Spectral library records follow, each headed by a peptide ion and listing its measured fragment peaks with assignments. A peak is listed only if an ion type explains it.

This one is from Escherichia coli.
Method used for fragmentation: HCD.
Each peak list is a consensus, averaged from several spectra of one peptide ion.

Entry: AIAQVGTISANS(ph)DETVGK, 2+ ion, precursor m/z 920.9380
129.103 17 y1-H2O
147.113 15 y1
157.134 89 a2
185.129 100 b2
200.104 92 internal AQ
200.140 13 internal QV-CO
204.135 71 y2
228.135 14 internal QV
256.166 40 b3
299.172 32 internal AQV
303.203 15 y3
384.225 77 b4
404.251 21 y4
455.298 18 a5
483.293 26 b5
515.281 15 y5-H2O
533.295 8 y5
623.354 14 b7-H2O
641.363 6 b7
648.318 6 y6
831.387 18 y8-H3PO4
902.428 8 y9-H3PO4
989.456 82 y10-H3PO4
1087.434 56 y10
1102.538 18 y11-H3PO4
1203.585 7 y12-H3PO4
1260.610 77 y13-H3PO4
1340.574 18 y13-H2O
1358.589 54 y13
1457.654 15 y14
Match probability: 98%

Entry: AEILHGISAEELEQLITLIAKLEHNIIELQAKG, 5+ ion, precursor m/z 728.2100
258.109 24 internal EQ
259.094 15 internal EE
275.173 16 y3
288.122 9 internal SAE
314.173 10 b3
403.234 11 y4
511.275 14 b10++
516.317 17 y5
564.318 17 b5
575.795 21 b11++
621.342 23 b6
631.042 14 y17+++
645.361 26 y6
668.737 17 y18+++
706.432 22 y19+++
734.425 49 b7
746.931 13 y13++
749.118 11 y20+++
758.447 39 y7
782.453 39 y14++
792.131 12 y21+++
792.466 21 y21+++ M+1
803.443 25 b8-H2O
838.994 40 y15++
871.523 14 y8
874.484 29 b9-H2O
892.496 31 b9
895.538 34 y16++
946.061 97 y17++
985.571 18 y9
1002.605 62 y18++
1021.536 58 b10
1059.144 31 y19++
1123.176 13 y20++
1150.582 100 b11
1187.689 11 y21++
1251.673 11 y11
1263.667 17 b12
1364.756 12 y12
Match probability: 99%

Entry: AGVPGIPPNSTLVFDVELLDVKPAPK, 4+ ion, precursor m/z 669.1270
200.141 15 a3
226.156 11 y2-H2O
228.135 38 b3
244.167 62 y2
297.195 13 y3-H2O
309.157 31 internal PPN
325.190 11 b4
344.146 18 internal DVE
382.211 13 b5
412.258 96 y4
434.271 14 y8++
457.230 13 internal DVEL
467.301 35 a6
490.813 16 y9++
491.216 21 internal FDVE
495.297 45 b6
540.355 38 y5
555.335 17 y10++
604.869 20 y11++
639.424 52 y6
727.076 38 y20+++
735.918 63 y13++
754.450 100 y7
785.454 45 y14++
867.536 97 y8
980.620 61 y9
1090.111 25 y20++
1109.665 58 y10
1208.731 17 y11
1323.761 22 y12
1470.828 19 y13
Match probability: 99%

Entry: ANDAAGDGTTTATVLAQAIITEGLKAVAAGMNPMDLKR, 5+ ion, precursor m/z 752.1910
271.140 33 internal AQA
284.087 11 b3-NH3
355.125 24 b4-NH3
380.213 33 y6++
416.298 20 y3
426.162 12 b5-NH3
437.234 16 y7++
443.189 27 b5
566.785 9 y10++
602.303 10 y11++
634.670 9 y18+++
662.370 10 y5
672.365 14 y19+++
710.059 17 y20+++
733.739 20 y21+++
755.297 7 b9-H2O
759.420 94 y6
773.306 9 b9
800.104 24 y23+++
836.456 23 y16++
837.801 19 y24+++
873.462 44 y7
900.977 19 y17++
942.990 10 y18-NH3++
951.501 79 y18++
957.387 12 b11-H2O
975.398 7 b11
999.533 10 y19-NH3++
1004.504 14 y8
1008.044 100 y19++
1028.424 7 b12-H2O
1044.493 8 y9-NH3
1046.438 9 b12
1061.523 46 y9
1064.586 58 y20++
1100.104 65 y21++
1129.476 45 b13-H2O
1132.562 31 y10
1147.481 12 b13
1155.622 9 y22-NH3++
1164.135 25 y22++
1199.655 31 y23++
1203.598 43 y11
1228.542 13 b14-H2O
1246.554 9 b14
1256.204 19 y24++
1302.668 16 y12
1373.705 19 y13
Match probability: 99%